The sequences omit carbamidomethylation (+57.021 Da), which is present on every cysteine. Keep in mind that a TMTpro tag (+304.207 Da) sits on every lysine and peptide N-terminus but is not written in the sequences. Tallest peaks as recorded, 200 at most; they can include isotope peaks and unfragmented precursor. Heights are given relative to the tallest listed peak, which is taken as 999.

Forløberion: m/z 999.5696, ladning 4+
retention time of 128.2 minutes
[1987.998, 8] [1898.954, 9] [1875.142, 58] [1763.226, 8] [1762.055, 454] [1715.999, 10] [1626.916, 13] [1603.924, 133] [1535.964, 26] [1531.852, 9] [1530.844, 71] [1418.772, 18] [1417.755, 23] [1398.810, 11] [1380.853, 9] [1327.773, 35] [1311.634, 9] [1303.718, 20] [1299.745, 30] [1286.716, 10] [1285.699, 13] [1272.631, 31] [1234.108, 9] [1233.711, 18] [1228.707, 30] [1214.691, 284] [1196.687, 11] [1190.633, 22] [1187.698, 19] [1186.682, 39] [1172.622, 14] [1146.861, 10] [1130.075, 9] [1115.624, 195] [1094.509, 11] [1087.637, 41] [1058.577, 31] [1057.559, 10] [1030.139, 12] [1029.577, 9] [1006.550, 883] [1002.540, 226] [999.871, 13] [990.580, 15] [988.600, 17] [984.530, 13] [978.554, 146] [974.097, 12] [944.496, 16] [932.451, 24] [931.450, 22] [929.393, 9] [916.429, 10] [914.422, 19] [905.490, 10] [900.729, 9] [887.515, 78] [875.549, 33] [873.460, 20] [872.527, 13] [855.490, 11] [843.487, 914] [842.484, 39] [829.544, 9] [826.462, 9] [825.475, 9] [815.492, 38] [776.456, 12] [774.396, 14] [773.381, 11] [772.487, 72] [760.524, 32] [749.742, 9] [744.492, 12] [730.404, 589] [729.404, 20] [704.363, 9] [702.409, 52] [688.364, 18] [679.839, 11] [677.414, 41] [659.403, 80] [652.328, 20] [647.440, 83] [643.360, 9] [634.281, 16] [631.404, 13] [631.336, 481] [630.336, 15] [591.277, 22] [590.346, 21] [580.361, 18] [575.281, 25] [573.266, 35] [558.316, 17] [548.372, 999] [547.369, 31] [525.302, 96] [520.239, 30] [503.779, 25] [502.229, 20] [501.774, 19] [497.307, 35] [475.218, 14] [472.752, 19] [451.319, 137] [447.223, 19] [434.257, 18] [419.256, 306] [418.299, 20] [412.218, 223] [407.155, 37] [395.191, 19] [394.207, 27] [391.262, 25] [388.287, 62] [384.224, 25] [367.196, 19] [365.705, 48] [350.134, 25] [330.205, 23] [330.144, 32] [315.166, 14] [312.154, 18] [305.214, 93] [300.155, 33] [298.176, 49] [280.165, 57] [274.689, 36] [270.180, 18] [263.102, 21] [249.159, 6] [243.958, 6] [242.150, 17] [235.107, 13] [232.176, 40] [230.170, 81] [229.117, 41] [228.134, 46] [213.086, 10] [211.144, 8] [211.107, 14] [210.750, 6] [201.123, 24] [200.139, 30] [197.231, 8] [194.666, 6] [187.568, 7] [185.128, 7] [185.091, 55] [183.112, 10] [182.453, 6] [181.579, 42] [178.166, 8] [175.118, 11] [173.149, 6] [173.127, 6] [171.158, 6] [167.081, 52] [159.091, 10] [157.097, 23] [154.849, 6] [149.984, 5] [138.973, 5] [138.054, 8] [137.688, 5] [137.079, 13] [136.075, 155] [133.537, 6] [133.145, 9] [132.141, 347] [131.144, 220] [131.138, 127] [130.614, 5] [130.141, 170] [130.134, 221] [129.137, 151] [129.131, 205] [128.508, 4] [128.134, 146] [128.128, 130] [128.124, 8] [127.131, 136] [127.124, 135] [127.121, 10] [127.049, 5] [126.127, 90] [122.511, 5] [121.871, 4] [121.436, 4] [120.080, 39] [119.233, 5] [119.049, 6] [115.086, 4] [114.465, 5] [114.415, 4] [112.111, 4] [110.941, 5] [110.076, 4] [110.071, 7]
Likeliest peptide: NPDVLYPSLNIGSFDLAIPEKIDDLVPK
Match confidence: almost certain, 99%
Alternatives: none
Formula: C166[13C]21H299N35[15N]6O53 | Monoisotopic mass: 3994.2489 Da | Precursor error: +0.1 ppm | Bonds covered: 19 of 27 | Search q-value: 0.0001 | Order taken from the database: P2-D3, P7-S8, G12-D15, L16-A17, P19-E20, K21-I22
Ions assigned: {"120.080": "F immonium", "126.127": "reporter ion", "127.121": "reporter ion", "127.124": "reporter ion", "127.131": "reporter ion", "128.124": "reporter ion", "128.128": "reporter ion", "128.134": "reporter ion", "129.131": "reporter ion", "129.137": "reporter ion", "130.134": "reporter ion", "130.141": "reporter ion", "131.138": "reporter ion", "131.144": "reporter ion", "132.141": "reporter ion", "133.145": "reporter ion", "136.075": "Y immonium", "137.079": "Y immonium M+1", "157.097": "int. PS-CO", "167.081": "int. PS-H2O", "173.127": "int. SL-CO", "183.112": "int. SL-H2O", "185.091": "int. PS", "185.128": "int. LA", "200.139": "int. LN-CO", "201.123": "int. SL", "211.144": "int. IP", "213.086": "int. PD", "228.134": "int. LN", "229.117": "int. DL", "235.107": "int. SF", "263.102": "int. FD", "274.689": "y2^2+", "280.165": "int. PSL-H2O", "298.176": "int. PSL", "300.155": "int. DLA", "305.214": "cleaved tag", "312.154": "int. PDV", "315.166": "int. SLN", "350.134": "int. SFD", "391.262": "a1", "407.155": "int. GSFD", "412.218": "int. PSLN", "419.256": "b1", "447.223": "int. FDLA", "451.319": "y1", "525.302": "int. PSLNI", "548.372": "y2", "631.336": "b3", "647.440": "y3", "659.403": "int. PEK", "702.409": "a4", "730.404": "b4", "760.524": "y4", "772.487": "int. IPEK", "815.492": "a5", "825.475": "b5-H2O", "826.462": "b5-NH3", "843.487": "b5", "872.527": "y10-H2O^2+", "875.549": "y5", "887.515": "int. PEKID", "978.554": "a6", "990.580": "y6", "1002.540": "int. PEKIDD", "1006.550": "b6", "1030.139": "y13^2+", "1172.622": "b8-H2O", "1190.633": "b8", "1285.699": "b9-H2O", "1303.718": "b9", "1417.755": "b10", "1530.844": "b11", "1531.852": "b11 M+1", "1535.964": "y8", "1762.055": "y10", "1875.142": "y11"}

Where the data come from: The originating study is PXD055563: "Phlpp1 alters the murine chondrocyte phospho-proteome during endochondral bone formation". Sample species: Mus musculus. Recorded for this sample: material: chondrocytes; extract: total protein (unenriched); fraction: 10. Digested with trypsin. Measurements were performed with Orbitrap Fusion Lumos as the instrument.